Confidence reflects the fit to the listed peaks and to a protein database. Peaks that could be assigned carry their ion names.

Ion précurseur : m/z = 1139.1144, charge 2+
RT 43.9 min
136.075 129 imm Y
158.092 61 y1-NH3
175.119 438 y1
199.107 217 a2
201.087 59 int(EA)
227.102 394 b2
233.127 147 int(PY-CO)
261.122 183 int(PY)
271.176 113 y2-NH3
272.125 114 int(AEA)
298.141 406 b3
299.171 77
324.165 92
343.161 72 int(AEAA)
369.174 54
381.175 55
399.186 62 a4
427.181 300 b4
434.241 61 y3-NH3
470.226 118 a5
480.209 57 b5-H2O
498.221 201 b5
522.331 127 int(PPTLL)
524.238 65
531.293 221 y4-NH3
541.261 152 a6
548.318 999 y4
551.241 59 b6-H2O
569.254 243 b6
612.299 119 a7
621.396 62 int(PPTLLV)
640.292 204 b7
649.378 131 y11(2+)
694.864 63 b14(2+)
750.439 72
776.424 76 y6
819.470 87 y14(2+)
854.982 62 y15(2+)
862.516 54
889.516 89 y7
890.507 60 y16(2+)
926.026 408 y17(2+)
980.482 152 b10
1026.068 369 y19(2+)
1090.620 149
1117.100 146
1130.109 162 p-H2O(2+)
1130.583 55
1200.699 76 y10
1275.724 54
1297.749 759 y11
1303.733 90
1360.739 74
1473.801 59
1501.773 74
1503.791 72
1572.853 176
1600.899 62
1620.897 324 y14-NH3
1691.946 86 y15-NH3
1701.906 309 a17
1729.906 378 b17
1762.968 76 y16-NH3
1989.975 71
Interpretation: PEAEAAAPSRPPTLLVEPYLR
Match probability: 99%
Next best: none close
Elemental formula: C103H165N27O31; Calculated monoisotopic mass: 2276.2165 Da; Bond coverage: 12 of 20; Observed mass: 2276.214 Da

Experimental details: Sample conditions: run type: standard. Fragmented using HCD. No biological sample was used; the peptides were synthesised.